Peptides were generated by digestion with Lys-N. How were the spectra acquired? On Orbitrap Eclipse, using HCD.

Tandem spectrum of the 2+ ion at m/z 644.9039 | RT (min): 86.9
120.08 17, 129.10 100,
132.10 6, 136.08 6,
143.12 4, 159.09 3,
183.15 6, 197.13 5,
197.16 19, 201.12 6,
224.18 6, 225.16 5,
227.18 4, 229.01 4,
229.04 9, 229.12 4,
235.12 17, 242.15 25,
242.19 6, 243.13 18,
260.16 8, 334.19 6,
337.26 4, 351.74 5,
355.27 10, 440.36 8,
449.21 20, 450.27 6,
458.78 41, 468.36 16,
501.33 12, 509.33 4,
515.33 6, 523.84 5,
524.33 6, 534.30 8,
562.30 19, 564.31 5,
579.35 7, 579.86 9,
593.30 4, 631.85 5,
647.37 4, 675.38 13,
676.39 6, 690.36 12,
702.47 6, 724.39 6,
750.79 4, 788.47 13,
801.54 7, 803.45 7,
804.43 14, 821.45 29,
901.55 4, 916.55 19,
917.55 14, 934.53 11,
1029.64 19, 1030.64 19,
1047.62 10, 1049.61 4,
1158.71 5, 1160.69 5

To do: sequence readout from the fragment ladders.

Precursor m/z = 644.9039, charge = 2+, neutral mass = 1287.793 Da.

y ions, from the C-terminus, starting at water plus a proton (19.018):
y1 132.10: +113.08 = L/I
y2 260.16: +128.06 = Q
y? 724.39: +464.23 = a gap, not read here
y? 821.45: +97.06 = P
y? 934.53: +113.08 = L/I
y? 1047.62: +113.09 = L/I
y? 1160.69: +113.07 = L/I
From the last y ion to the intact peptide (MH+): 128.11 = K

b ladder from the N-terminus, baseline proton = 1.007:
b2 242.19: +241.18 = maybe K + L/I; order not shown
b3 355.27: +113.08 = L/I
b4 468.36: +113.09 = L/I
b6 702.47: +234.11 = maybe A + Y, or F + S, or H + P; order not shown
b7 801.54: +99.07 = V
b8 916.55: +115.01 = D
b9 1029.64: +113.09 = L/I
From the final b ion to the whole peptide (MH+ minus water): 241.15 = maybe L/I + Q; order not shown

Given the precursor mass, the b ion at 702.47 and the y ion at 724.39 break bonds that are 137.05 apart: H

The matched peptide is KLILPHVDIQL, calculated mass 1287.791 Da. Note that the steps do not separate L from I.

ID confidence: 99%
Annotation: 132.10 -> y1; 260.16 -> y2; 724.39 -> y6; 821.45 -> y7; 934.53 -> y8; 1047.62 -> y9; 1160.69 -> y10; 242.19 -> b2; 355.27 -> b3; 468.36 -> b4; 702.47 -> b6; 351.74 -> b6(2+); 801.54 -> b7; 916.55 -> b8; 458.78 -> b8(2+); 1029.64 -> b9; 515.33 -> b9(2+); 579.35 -> b10(2+); 242.15 -> y2-18; 243.13 -> y2-17; 803.45 -> y7-18; 804.43 -> y7-17; 224.18 -> b2-18; 225.16 -> b2-17; 337.26 -> b3-18; 450.27 -> b8-17(2+); 440.36 -> a4; 334.19 -> int PHV; 449.21 -> int PHVD; 562.30 -> int PHVDI; 690.36 -> int PHVDIQ; 1030.64 -> b9 iso1